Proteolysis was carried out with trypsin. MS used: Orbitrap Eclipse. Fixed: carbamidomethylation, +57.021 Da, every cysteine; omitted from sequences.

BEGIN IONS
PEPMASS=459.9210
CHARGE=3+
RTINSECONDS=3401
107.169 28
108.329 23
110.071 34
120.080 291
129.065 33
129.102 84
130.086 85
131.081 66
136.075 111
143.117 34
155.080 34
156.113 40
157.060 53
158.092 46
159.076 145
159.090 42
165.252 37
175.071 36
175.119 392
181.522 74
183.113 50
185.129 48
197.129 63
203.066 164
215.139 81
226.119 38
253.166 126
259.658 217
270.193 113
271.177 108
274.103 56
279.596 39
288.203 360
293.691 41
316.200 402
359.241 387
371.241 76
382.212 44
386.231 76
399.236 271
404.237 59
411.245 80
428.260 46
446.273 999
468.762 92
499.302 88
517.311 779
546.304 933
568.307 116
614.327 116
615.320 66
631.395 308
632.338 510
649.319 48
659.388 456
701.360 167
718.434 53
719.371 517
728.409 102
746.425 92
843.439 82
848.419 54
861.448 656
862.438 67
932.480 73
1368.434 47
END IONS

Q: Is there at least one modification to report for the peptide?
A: Modifications to report: none.

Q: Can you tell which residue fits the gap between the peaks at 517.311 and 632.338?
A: A gap of 115.027 fits aspartate (D), residue mass 115.027.

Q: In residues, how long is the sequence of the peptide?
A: It contains 12 residues.

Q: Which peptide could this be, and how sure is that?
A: LREFLSDASALR
Estimated confidence: firm

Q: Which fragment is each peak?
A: 446.27 (y_4), 546.30 (b_4), 517.31 (y_5), 861.45 (b_7), 719.37 (y_7), 632.34 (y_6), 659.39 (b_5), 175.12 (y_1), 359.24 (y_3), 288.20 (y_2), 631.40 (a_5), 120.08 (immonium F), 399.24 (b_3), 701.36 (y_7-H2O), 203.07 (int. SD), 159.08 (int. AS), 253.17 (b_2-NH3), 614.33 (y_6-H2O), 270.19 (b_2), 271.18 (y_2-NH3), 728.41 (b_6-H2O), 746.43 (b_6), 499.30 (y_5-H2O), 843.44 (b_7-H2O), 371.24 (a_3), 932.48 (b_8), 131.08 (int. AS-CO), 274.10 (int. SDA), 185.13 (int. AL), 428.26 (y_4-H2O), 158.09 (y_1-NH3), 382.21 (b_3-NH3), 175.07 (int. SD-CO)

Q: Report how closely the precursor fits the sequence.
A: Compared with the calculated m/z (459.9210), the error amounts to 0.0 ppm.

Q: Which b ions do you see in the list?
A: b2, b3, b4, b5, b6, b7 and b8.

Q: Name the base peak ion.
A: m/z 446.273: y_4, the last 4 residues (SALR), charge 1+.